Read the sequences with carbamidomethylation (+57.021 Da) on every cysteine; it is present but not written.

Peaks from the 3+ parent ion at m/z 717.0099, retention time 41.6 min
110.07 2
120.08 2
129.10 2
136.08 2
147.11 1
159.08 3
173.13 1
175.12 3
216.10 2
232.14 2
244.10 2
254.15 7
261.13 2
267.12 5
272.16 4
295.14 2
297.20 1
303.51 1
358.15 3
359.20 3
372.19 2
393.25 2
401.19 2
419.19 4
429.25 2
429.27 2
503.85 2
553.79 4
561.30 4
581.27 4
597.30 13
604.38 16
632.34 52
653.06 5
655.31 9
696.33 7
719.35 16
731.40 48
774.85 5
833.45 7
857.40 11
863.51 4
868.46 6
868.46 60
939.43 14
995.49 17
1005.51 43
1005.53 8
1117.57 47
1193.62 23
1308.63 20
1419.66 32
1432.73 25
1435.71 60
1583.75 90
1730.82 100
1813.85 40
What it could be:
#1 ASLM[Oxidation]FFQDSTHHVAESIGR | 99%
Modified residues: oxidation on M4 | Chemical formula: C93H141N27O30S | Precursor error: +0.9 ppm | Share of listed intensity explained: 59% | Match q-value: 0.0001 | Source protein: mitochondrial processing peptidase (CHLRE_12g523850v5, A8J5P7) | Residues: 412-430 | Protein's organism: Chlamydomonas reinhardtii | Residues whose order the peaks leave open: A1-L3, F6-Q7, E15-I17
What each peak is:
110.07 2 imm H
120.08 2 imm F
129.10 2 none
136.08 2 none
147.11 1 none
159.08 3 none
173.13 1 none
175.12 3 y1
216.10 2 none
232.14 2 y2
244.10 2 none
254.15 7 b3-H2O
261.13 2 int. LM[Oxidation]
267.12 5 none
272.16 4 b3
295.14 2 int. FF
297.20 1 none
303.51 1 none
358.15 3 none
359.20 3 none
372.19 2 none
393.25 2 none
401.19 2 b4-H2O
419.19 4 b4
429.25 2 none
429.27 2 none
503.85 2 none
553.79 4 y10 2+
561.30 4 y5
581.27 4 none
597.30 13 y11 2+
604.38 16 none
632.34 52 y6
653.06 5 none
655.31 9 none
696.33 7 none
719.35 16 none
731.40 48 y7
774.85 5 none
833.45 7 none
857.40 11 y15-NH3 2+
863.51 4 none
868.46 6 none
868.46 60 y8
939.43 14 y16 2+
995.49 17 none
1005.51 43 none
1005.53 8 y9
1117.57 47 none
1193.62 23 y11
1308.63 20 y12
1419.66 32 y13-NH3
1432.73 25 none
1435.71 60 none
1583.75 90 y14
1730.82 100 y15
1813.85 40 none

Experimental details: Organism(s): Chlamydomonas reinhardtii. Recorded for this sample: material: cells, membrane-enriched pellet; treatment: control (UV-B blocked); time: 16 h; medium: High Salt Medium. Digestion protease: trypsin. Measured on Q Exactive HF.